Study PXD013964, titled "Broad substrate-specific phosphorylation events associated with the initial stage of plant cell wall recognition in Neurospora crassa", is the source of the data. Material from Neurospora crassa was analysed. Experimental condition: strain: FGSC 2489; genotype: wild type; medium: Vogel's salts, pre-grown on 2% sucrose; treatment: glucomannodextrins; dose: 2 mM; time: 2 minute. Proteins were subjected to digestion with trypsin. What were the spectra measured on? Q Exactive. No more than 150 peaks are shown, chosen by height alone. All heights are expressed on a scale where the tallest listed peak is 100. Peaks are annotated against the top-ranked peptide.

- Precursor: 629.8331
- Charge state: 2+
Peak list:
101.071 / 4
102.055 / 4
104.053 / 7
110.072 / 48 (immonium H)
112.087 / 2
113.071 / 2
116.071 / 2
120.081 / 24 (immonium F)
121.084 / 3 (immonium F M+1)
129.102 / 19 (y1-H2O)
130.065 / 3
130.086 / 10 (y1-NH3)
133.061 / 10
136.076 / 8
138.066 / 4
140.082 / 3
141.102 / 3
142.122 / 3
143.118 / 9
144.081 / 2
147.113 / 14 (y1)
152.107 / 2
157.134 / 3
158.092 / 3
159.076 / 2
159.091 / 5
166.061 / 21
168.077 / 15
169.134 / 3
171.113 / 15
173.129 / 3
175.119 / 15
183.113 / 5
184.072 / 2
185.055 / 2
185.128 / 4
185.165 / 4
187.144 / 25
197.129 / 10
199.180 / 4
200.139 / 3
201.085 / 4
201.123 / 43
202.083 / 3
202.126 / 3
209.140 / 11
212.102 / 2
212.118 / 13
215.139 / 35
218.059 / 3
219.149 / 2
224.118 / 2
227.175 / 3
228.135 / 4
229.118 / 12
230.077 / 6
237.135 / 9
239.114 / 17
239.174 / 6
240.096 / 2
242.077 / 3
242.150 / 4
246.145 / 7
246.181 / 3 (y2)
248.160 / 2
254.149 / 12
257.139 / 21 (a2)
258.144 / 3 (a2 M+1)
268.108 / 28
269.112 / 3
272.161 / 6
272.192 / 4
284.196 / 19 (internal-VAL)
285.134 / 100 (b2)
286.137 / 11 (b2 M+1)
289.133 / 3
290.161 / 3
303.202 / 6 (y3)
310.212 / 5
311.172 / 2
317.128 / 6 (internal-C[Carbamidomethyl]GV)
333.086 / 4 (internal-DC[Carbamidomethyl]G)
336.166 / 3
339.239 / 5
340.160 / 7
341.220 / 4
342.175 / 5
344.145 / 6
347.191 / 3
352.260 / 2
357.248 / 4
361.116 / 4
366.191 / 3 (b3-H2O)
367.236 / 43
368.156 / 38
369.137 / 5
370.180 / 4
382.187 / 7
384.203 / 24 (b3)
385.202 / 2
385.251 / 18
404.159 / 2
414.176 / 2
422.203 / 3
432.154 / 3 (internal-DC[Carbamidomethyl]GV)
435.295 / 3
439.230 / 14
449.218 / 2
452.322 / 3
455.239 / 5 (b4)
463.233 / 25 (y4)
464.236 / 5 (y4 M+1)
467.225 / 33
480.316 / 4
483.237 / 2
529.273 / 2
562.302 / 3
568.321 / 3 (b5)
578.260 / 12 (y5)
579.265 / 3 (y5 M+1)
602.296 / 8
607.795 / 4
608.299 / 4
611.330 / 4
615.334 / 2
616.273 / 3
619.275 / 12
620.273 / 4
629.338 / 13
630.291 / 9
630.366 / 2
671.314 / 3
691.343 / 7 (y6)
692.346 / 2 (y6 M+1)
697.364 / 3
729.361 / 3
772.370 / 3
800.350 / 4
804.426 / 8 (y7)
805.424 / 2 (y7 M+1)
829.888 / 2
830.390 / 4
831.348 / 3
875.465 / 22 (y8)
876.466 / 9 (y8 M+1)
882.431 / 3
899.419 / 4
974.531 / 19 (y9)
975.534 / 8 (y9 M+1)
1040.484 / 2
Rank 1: FHVALIDC[Carbamidomethyl]GVK (confident, 99%)
Molecular formula: C57H91N15O15S; Monoisotopic mass: 1257.6540 Da; Matched intensity: 36%; Backbone bonds with an ion: 9 of 10; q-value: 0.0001; From protein: Carbamoyl phosphate synthase arginine-specific small chain (arg-2, P22572); Observed mass: 1257.652 Da